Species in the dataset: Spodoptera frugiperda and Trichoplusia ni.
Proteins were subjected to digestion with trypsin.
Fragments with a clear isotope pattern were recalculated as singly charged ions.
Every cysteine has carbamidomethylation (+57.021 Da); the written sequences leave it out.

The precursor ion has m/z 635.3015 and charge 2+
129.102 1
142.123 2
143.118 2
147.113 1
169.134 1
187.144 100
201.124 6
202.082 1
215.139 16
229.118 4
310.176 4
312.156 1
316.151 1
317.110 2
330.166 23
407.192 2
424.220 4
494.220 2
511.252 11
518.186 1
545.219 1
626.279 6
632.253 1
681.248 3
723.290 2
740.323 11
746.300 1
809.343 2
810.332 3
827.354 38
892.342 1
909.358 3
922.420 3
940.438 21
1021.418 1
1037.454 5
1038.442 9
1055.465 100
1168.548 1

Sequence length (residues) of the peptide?
Length: 11 residues.

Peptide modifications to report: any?
None.

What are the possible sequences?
{"TIDLSNDSNYK": 0.99}

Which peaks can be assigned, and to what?
* 147.113 = y1
* 310.176 = y2
* 424.220 = y3
* 511.252 = y4
* 626.279 = y5
* 740.323 = y6
* 827.354 = y7
* 940.438 = y8
* 1055.465 = y9
* 1168.548 = y10
* 215.139 = b2
* 330.166 = b3
* 129.102 = y1-H2O
* 407.192 = y3-NH3
* 494.220 = y4-NH3
* 723.290 = y6-NH3
* 809.343 = y7-H2O
* 810.332 = y7-NH3
* 922.420 = y8-H2O
* 1037.454 = y9-H2O
* 1038.442 = y9-NH3
* 312.156 = b3-H2O
* 187.144 = a2
* 201.124 = int LS
* 202.082 = int SN
* 229.118 = int ID
* 316.151 = int DLS
* 317.110 = int SND